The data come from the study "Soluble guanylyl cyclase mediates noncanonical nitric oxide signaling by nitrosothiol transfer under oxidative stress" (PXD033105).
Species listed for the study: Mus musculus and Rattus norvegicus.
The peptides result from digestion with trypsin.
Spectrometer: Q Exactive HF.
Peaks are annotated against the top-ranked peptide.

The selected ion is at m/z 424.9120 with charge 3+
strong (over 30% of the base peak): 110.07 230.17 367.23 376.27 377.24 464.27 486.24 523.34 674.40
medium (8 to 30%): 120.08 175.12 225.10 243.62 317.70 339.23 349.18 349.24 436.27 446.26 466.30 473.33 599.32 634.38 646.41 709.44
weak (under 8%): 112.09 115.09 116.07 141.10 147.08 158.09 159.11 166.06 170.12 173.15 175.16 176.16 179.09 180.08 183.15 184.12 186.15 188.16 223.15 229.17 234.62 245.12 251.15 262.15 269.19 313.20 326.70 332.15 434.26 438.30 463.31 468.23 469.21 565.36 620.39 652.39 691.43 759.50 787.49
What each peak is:
y1 175.12
y2 262.15
y3 349.18
y4 486.24
y4++ 243.62
y5 599.32
b1 377.24
b2 464.27
b4 674.40
b5 787.49
y1-NH3 158.09
y2-NH3 245.12
y3-NH3 332.15
y4-H2O 468.23
y4-NH3 469.21
y4-H2O++ 234.62
b2-H2O 446.26
a1 349.24
a2 436.27
a4 646.41
a5 759.50
int LH-CO 223.15
int HS 225.10
int LH 251.15
H immonium 110.07
R-NH3 immonium 112.09
F immonium 120.08
whole tag 230.17
Shortlist:
* (tmt)-FSPLLHSSR	0.99
Modified residues: a TMT 6/10/11-plex tag on the N-terminus
Calculated mass: 1271.7189 Da
Mass error: -3.7 ppm
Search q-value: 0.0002